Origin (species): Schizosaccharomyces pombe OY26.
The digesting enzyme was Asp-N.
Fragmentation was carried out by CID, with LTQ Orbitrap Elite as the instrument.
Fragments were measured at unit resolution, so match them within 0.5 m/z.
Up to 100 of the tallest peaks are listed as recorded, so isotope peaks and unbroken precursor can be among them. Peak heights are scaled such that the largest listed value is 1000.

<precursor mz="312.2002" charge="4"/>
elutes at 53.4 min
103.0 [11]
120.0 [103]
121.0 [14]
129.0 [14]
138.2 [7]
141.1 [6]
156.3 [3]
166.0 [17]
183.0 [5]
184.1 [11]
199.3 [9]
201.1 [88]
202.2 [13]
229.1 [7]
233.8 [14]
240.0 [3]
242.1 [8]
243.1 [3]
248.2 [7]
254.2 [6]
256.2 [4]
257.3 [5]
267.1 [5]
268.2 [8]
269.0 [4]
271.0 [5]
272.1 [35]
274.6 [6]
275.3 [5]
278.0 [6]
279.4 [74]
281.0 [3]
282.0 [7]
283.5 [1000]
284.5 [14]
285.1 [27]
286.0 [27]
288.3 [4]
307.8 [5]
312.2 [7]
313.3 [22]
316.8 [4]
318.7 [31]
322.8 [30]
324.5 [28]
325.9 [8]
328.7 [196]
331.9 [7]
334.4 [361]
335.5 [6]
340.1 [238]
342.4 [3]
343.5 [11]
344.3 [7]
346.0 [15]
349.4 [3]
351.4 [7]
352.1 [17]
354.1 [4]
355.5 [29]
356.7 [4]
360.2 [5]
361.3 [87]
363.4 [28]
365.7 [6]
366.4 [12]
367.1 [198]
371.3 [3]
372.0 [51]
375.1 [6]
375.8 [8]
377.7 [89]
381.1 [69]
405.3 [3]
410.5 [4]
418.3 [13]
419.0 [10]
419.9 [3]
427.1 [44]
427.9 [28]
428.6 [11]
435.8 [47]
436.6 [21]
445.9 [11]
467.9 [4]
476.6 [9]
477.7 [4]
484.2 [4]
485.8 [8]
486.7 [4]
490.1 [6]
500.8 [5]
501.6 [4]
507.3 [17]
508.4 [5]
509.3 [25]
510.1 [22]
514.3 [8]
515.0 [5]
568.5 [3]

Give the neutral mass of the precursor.
1244.772 Da, obtained as 4 × (m/z − 1.00728).

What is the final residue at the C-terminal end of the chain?
The residue is phenylalanine (F).

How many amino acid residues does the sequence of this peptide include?
Number of residues: 10.

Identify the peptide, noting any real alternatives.
- DIKRLIGRKF (0.98)

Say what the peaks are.
120.0: imm(F)
201.1: a(2)
340.1: b(3)-NH3 or y(8) 3+
361.3: b(6)-H2O 2+ or b(9) 3+
367.1: y(6) 2+
377.7: y(9) 3+
509.3: y(8) 2+

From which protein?
Endoplasmic reticulum chaperone BiP (bip1, P36604), residues 100 to 109.

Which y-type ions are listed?
y6, y8 and y9.

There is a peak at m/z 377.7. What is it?
Ion y(9) 3+ is the peak at m/z 377.7: the last 9 residues (IKRLIGRKF), charge 3+.